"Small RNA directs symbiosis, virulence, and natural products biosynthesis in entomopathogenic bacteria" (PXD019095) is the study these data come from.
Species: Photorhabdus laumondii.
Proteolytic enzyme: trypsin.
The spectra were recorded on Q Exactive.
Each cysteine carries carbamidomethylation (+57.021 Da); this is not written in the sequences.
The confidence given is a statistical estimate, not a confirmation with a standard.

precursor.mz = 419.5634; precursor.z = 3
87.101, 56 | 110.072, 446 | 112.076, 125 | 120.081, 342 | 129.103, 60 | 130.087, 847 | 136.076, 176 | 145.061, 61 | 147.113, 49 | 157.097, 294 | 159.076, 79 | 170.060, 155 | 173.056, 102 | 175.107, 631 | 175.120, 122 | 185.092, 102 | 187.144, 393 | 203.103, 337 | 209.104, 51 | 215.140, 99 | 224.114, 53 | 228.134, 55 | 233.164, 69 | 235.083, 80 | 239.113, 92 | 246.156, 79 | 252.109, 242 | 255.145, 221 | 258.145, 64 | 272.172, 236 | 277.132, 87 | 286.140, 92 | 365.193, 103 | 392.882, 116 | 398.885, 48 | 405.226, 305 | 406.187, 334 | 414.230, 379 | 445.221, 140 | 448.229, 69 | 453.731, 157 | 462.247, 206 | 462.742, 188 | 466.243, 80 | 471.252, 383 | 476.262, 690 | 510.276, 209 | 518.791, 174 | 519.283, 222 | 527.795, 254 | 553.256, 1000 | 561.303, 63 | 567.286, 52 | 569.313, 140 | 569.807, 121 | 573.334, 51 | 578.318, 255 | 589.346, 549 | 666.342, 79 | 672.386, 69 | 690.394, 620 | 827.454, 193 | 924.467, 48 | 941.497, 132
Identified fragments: {"110.07": "imm. H", "120.08": "imm. F", "175.11": "a2", "175.12": "y1", "185.09": "b2-18", "187.14": "internal TI-28", "203.10": "b2", "215.14": "internal TI", "224.11": "internal NH-28", "228.13": "internal IN", "239.11": "internal HT", "252.11": "internal NH", "255.15": "y2-17", "272.17": "y2", "365.19": "internal INH", "405.23": "y7-18^2", "414.23": "y7^2", "462.25": "y8-18^2", "462.74": "y8-17^2", "466.24": "internal TINH", "471.25": "y8^2", "476.26": "y4", "518.79": "y9-18^2", "519.28": "y9-17^2", "527.80": "y9^2", "567.29": "b5", "569.31": "y10-18^2", "569.81": "y10-17^2", "578.32": "y10^2", "589.35": "y5", "672.39": "y6-18", "690.39": "y6", "827.45": "y7", "924.47": "y8-17", "941.50": "y8"}
Sequences that fit:
1. TTINHTLGFPR, high, 99%
Modified residues: none | Monoisotopic mass: 1255.6673 Da | Precursor mass error: +0.8 ppm | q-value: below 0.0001 | Protein: 5-methyltetrahydropteroyltriglutamate--homocysteine methyltransferase (metE, Q7MZ74) | Residues whose order the peaks leave open: G8-F9
Another precursor seems to contribute: DGLFCAR (2+), giving b2 173.06, y2 246.16, b3 286.14, y3 406.19, y4 553.26, y5 666.34